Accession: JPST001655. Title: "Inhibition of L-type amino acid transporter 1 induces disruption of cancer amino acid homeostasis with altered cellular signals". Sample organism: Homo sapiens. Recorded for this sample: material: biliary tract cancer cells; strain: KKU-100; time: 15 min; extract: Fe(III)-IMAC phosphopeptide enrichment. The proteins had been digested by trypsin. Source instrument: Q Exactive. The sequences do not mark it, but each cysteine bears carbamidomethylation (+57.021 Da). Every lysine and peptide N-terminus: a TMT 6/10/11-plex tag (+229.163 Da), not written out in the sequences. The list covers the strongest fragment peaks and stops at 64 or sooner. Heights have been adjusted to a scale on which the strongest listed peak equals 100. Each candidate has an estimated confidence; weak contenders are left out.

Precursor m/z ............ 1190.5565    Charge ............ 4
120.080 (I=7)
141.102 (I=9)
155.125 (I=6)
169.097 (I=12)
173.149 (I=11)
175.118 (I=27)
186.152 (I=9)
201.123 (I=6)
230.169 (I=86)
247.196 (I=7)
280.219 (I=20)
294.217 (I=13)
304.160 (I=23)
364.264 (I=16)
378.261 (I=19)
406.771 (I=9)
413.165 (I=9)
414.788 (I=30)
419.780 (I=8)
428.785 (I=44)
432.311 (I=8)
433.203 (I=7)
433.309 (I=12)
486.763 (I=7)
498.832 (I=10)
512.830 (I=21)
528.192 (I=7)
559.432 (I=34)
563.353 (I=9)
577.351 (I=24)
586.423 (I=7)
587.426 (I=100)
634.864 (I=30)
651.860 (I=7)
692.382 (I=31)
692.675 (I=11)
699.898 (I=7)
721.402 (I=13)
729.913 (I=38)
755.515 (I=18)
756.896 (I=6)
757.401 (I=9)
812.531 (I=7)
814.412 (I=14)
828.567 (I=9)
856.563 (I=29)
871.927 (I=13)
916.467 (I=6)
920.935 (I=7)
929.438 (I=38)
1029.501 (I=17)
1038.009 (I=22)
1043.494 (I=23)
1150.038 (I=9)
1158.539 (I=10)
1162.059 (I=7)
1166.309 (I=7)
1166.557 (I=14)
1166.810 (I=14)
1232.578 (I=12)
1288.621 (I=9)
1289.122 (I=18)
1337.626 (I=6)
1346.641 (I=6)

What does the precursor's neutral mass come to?
4758.197 Da, the result of (m/z minus 1.00728) times 4.

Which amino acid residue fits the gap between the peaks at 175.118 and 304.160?
A gap of 129.042 fits glutamate (E), residue mass 129.043.

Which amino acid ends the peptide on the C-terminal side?
Arginine (R)

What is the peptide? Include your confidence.
KPATPAEDDEDDDIDLFGS[Phospho]DNEEEDKEAAQLREER - 99%

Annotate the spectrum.
175.118 is y1 +R, 304.160 is y2 +E, 433.203 is y3 +E, 486.763 is y8++, 729.913 is y10++ +KE, 916.467 is y13++ +EED, 1038.009 is y15++ +NE, 587.426 is b1 +K, 294.217 is b1++, 755.515 is b3 +PA, 378.261 is b3++, 856.563 is b4 +T, 428.785 is b4++, 512.830 is b6++ +PA, 577.351 is b7++ +E, 634.864 is b8++ +D, 692.382 is b9++ +D, 756.896 is b10++ +E, 814.412 is b11++ +D, 871.927 is b12++ +D, 929.438 is b13++ +D, 1043.494 is b15++ +ID, 721.402 is y10-NH3++, 1029.501 is y15-NH3++, 1158.539 is y18-H3PO4++, 1288.621 is y20-H3PO4++, 419.780 is b4-H2O++, 559.432 is a1, 828.567 is a4, 141.102 is int. PA-CO, 169.097 is int. PA, 413.165 is int. PAED, 528.192 is int. PAEDD, 120.080 is Imm-F, 230.169 is cleaved tag, 757.401 is b10++ isotope, 1289.122 is y20-H3PO4++ isotope

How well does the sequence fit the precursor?
We calculate m/z 1190.5551, so the error is +1.2 ppm.

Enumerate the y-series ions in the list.
y1, y2, y3, y8, y10, y13 and y15.